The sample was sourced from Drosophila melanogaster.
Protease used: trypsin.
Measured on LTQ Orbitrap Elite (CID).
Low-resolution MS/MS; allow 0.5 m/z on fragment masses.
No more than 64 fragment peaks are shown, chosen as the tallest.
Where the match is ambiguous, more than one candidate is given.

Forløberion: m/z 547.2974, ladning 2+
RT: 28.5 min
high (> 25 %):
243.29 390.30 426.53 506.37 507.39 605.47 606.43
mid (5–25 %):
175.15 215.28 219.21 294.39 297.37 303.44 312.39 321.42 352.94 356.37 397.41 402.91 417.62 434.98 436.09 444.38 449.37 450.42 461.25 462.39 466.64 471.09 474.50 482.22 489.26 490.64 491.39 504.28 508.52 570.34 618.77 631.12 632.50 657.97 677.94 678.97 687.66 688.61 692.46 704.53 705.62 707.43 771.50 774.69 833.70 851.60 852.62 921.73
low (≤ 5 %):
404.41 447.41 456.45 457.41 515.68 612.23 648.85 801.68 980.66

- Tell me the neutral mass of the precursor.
  Taking the proton mass 1.00728 off the m/z and then multiplying by 2 gives 1092.580 Da.

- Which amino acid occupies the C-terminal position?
  Arginine, R.

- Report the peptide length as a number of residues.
  9 amino acid residues.

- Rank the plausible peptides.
  * LEFVVGHHR (confidence 99%)

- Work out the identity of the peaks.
  y4 506.37
y5 605.47
y7++ 426.53
b3 390.30
y5 13C 606.43
b2 243.29
y4 13C 507.39
y7 851.60
y6++ 352.94
b4 or y4-NH3 489.26
y5++ 303.44
y2 312.39
a2 215.28
y6 704.53
y1 175.15
y3 449.37
y8 980.66

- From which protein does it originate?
  Period circadian protein (per, P07663), residues 486 to 494.

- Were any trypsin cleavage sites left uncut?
  No site was missed.